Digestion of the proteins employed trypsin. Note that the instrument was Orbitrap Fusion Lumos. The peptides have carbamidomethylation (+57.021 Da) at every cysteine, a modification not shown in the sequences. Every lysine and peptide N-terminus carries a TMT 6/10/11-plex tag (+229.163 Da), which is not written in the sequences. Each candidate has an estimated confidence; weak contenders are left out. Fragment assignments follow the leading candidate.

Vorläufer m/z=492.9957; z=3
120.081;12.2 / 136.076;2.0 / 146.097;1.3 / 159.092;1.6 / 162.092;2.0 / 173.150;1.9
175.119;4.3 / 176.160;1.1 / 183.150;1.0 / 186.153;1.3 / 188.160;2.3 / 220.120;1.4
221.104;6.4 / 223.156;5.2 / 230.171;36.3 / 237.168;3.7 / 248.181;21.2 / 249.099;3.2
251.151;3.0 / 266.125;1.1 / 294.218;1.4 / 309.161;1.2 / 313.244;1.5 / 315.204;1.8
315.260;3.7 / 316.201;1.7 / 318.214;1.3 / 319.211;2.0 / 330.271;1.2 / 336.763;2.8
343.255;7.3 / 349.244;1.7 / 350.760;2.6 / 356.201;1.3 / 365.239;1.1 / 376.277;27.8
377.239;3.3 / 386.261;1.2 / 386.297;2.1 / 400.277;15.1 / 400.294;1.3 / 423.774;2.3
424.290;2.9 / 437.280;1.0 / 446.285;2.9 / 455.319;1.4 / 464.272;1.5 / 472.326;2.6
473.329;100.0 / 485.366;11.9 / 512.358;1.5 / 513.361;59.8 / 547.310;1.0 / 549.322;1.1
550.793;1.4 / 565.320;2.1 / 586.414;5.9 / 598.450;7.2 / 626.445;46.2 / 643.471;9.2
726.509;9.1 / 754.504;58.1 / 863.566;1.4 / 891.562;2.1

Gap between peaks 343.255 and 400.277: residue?
Between the peaks lies a gap of 57.022, matching glycine (G), for which the residue mass is 57.021.

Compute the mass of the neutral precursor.
1475.965 Da, from (m/z − 1.00728) × 3.

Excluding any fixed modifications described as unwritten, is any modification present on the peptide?
None to report.

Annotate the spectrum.
376.277 (y1 +K); 473.329 (y2 +P); 237.168 (y2(2+)); 586.414 (y3 +L); 343.255 (b1 +I); 400.277 (b2 +G); 513.361 (b3 +L); 626.445 (b4 +I); 754.504 (b5 +Q); 891.562 (b6 +H); 446.285 (b6(2+)); 455.319 (y2-18); 437.280 (b6-18(2+)); 315.260 (a1); 485.366 (a3); 598.450 (a4); 726.509 (a5); 863.566 (a6); 223.156 (internal-HL-28); 251.151 (internal-HL); 266.125 (internal-QH); 230.171 (intact tag)

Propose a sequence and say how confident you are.
IGLIQHLPK
Reliability: 0.99

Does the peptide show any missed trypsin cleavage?
No, none.